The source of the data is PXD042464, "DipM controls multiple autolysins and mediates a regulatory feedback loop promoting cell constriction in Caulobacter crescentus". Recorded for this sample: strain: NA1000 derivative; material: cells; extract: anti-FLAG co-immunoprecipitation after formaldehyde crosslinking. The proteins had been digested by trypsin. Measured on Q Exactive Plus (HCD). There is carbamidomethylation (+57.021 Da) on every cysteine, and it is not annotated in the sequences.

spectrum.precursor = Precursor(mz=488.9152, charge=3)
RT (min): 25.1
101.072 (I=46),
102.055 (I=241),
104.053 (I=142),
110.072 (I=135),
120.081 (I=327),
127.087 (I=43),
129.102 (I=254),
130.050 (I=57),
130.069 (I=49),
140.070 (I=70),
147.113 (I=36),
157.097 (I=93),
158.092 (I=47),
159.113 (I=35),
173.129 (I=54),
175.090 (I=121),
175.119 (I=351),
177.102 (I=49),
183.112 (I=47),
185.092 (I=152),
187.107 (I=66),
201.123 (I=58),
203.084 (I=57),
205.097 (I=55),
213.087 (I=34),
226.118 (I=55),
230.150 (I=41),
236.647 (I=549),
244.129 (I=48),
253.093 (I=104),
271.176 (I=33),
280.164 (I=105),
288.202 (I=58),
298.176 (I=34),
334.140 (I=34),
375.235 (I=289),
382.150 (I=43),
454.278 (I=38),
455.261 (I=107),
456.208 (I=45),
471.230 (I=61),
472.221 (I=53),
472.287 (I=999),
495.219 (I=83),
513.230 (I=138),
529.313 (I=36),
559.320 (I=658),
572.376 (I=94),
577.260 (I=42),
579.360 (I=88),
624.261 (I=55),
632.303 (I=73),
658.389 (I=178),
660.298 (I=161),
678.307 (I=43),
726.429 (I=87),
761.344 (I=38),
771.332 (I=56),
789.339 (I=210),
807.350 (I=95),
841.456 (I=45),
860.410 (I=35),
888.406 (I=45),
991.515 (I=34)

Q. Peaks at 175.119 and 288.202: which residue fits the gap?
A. A gap of 113.083 fits leucine or isoleucine (L/I), residue mass 113.084.

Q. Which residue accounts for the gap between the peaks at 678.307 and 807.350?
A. Peak-to-peak difference 129.043; matches glutamate (E), residue mass 129.043.

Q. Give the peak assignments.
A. 175.119: y1 +R, 288.202: y2 +I, 375.235: y3 +S, 472.287: y4 +P, 236.647: y4++, 559.320: y5 +S, 280.164: y5++, 658.389: y6 +V, 991.515: y9 +GFE, 678.307: b6, 807.350: b7 +E, 158.092: y1-NH3, 271.176: y2-NH3, 454.278: y4-H2O, 455.261: y4-NH3, 213.087: b2-H2O, 456.208: b4-H2O, 513.230: b5-H2O, 660.298: b6-H2O, 789.339: b7-H2O, 888.406: b8-H2O, 102.055: a1, 157.097: int. SP-CO, 159.113: int. VS-CO, 173.129: int. SI-CO, 177.102: int. GF-CO, 183.112: int. SI-H2O, 185.092: int. SP, 187.107: int. VS, 201.123: int. SI, 205.097: int. GF, 244.129: int. DK, 298.176: int. PSI, 334.140: int. GFE, 120.081: immonium F

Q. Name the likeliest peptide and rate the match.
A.
1. ETDKGFEVSPSIR - 0.99

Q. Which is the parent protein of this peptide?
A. Nucleoside phosphorylase (CCNA_02349, A0A0H3C8U9), residues 132 to 144.

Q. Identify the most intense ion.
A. m/z 472.287 corresponds to y4, i.e. the last 4 residues (PSIR), charge 1+.